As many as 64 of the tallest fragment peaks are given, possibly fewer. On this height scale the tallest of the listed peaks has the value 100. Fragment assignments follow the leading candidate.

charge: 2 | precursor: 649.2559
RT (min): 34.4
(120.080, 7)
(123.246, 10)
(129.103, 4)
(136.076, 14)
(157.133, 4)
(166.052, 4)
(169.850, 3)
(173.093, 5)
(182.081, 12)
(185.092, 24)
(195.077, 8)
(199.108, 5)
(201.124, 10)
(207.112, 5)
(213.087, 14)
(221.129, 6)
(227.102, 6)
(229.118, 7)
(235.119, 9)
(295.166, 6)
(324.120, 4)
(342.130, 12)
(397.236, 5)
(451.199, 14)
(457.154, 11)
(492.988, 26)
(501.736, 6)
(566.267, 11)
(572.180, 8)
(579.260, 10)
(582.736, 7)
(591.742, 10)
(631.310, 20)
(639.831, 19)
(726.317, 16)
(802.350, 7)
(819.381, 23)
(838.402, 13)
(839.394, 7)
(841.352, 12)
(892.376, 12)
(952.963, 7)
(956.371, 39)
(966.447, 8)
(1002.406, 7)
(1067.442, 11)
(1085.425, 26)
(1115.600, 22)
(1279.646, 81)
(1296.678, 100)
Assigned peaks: y1 166.052 | y3 451.199 | y4 579.260 | y5 726.317 | y6 841.352 | y7 956.371 | y8 1085.425 | y9++ 591.742 | b2 213.087 | b3 342.130 | b4 457.154 | b5 572.180 | y7-CH4SO 892.376 | y9-H2O++ 582.736 | b2-H2O 195.077 | b3-H2O 324.120 | a2 185.092 | imm(F) 120.080
Shortlist:
1. DPEDDFQREM[Oxidation], 0.99
Formula: C52H76N14O23S
Monoisotopic mass: 1296.4928 Da
Backbone bonds with an ion: 8 of 9

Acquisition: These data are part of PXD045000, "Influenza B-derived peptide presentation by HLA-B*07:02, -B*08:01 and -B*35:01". Sample species: Homo sapiens. The study identifies influenza B virus peptides presented by HLA-B*07:02, -B*08:01 and -B*35:01, using C1R B-lymphoblastoid cells transfected with each allele, infected with influenza B or left uninfected, and profiling HLA class I immunopeptidomes. This deposit holds the uninfected C1R.B*07:02 and C1R.B*35:01 samples, each split into 9 peptide fraction pools. Recorded for this sample: strain: C1R.B*35:01; material: B-lymphoblastoid cells; genotype: transfected with HLA-B*35:01; treatment: uninfected; extract: HLA class I peptides immunopurified with W6/32 antibody; fraction: pool 4. Note that the peptides were measured with no protease digestion. What were the spectra measured on? Q Exactive.